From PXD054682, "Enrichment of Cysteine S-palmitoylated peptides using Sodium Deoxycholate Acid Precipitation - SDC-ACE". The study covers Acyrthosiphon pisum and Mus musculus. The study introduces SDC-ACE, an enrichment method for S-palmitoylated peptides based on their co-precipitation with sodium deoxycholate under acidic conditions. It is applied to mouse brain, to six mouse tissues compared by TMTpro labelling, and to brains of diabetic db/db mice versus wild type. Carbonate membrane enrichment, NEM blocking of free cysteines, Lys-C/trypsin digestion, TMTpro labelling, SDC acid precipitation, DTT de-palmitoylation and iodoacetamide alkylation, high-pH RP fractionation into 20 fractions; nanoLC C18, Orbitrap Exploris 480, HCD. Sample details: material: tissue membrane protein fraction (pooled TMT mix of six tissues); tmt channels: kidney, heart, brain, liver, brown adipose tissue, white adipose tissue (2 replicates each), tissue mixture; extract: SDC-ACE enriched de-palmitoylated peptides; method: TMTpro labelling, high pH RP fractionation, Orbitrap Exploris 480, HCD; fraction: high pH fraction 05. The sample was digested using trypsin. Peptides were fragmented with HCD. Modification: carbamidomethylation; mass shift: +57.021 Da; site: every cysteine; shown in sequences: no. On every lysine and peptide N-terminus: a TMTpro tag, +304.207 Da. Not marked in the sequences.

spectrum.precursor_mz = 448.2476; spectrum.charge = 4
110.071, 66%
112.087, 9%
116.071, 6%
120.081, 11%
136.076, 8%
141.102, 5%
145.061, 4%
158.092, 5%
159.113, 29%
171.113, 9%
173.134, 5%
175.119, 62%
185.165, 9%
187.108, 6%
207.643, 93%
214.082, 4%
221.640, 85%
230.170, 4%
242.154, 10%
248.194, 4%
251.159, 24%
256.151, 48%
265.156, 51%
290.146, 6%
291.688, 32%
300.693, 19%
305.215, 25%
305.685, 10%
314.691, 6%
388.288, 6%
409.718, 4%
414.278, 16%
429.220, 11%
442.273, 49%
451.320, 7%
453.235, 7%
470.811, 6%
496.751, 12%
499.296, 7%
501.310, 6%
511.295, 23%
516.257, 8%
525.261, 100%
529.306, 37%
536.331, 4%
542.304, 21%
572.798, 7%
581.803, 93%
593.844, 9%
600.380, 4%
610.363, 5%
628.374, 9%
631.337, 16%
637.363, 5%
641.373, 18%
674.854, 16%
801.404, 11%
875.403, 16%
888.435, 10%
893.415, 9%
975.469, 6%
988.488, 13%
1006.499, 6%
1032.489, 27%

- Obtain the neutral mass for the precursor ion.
  1788.961 Da = 4 × (m/z − 1.00728).

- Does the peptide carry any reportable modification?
  No, none.

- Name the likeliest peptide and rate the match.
  HSVIGSSCVIRDR 99%

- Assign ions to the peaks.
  {"525.261": "y9(2+)", "581.803": "y10(2+)", "221.640": "b1(2+)", "110.071": "imm(H)", "175.119": "y1", "265.156": "b2(2+)", "442.273": "b1", "256.151": "b2-18(2+)", "529.306": "b2", "159.113": "SV-28 internal", "1032.489": "y9-17", "305.215": "cleaved tag", "511.295": "b2-18", "542.304": "y4-17", "641.373": "y5-17", "674.854": "y12(2+)", "414.278": "a1", "631.337": "y11(2+)", "496.751": "y8(2+)", "429.220": "y3-17", "801.404": "y6-17", "888.435": "y7-17", "305.685": "b3-18(2+)", "171.113": "IG internal", "628.374": "b3", "112.087": "imm(R-17)", "516.257": "y9-18(2+)", "453.235": "y7(2+)", "572.798": "y10-18(2+)", "187.108": "SV internal", "975.469": "y8-17", "314.691": "b3(2+)", "290.146": "y2", "501.310": "a2", "610.363": "b3-18", "158.092": "y1-17", "145.061": "GS internal", "600.380": "a3", "409.718": "y6(2+)"}

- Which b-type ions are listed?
  b1, b2 and b3.

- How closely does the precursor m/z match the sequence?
  That is an error of +1.3 ppm, since the calculated m/z is 448.2470.